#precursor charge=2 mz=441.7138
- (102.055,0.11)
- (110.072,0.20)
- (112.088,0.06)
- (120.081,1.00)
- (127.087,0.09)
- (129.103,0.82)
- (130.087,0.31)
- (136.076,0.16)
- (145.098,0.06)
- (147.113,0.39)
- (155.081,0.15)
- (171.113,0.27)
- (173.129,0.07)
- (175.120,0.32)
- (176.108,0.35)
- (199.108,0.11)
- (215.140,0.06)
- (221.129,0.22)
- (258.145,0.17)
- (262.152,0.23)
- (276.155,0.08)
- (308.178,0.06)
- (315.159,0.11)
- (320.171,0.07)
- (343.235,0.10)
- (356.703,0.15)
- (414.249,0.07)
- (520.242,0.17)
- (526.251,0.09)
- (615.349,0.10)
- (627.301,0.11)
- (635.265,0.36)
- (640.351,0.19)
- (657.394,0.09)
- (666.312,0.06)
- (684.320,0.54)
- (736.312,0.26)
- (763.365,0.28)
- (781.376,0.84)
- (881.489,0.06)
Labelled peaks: 781.38: y7, 129.10: y1-H2O, 684.32: y6, 147.11: y1, 635.27: PGTSYE internal, 130.09: y1-NH3, 763.37: y7-H2O, 171.11: a2, 736.31: b7, 258.15: y2-H2O, 136.08: imm Y, 155.08: PG internal, 102.06: imm E, 627.30: y5, 199.11: b2, 526.25: y4, 127.09: PG-CO internal, 276.16: y2, 666.31: y6-H2O
Possible identities:
* TPGTSYEK (confidence 99%)
Mods: none; Mass error: -0.0 ppm; Intensity explained: 58%; Protein match: WD repeat-containing protein 76 (WDR76, Q9H967); Protein positions: 435-442; Neutral mass: 881.413 Da; Order taken from the database: S5-Y6

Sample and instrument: The origin of the sample is Homo sapiens. Sample conditions: strain: HCT116 RAD21-mAID-mClover OsTIR1; material: chromatin-bound protein immunoprecipitate. Digest: trypsin. Measured on Q Exactive. These are deconvoluted peaks, so an ion of higher charge, the precursor included, can appear at its 1+ m/z.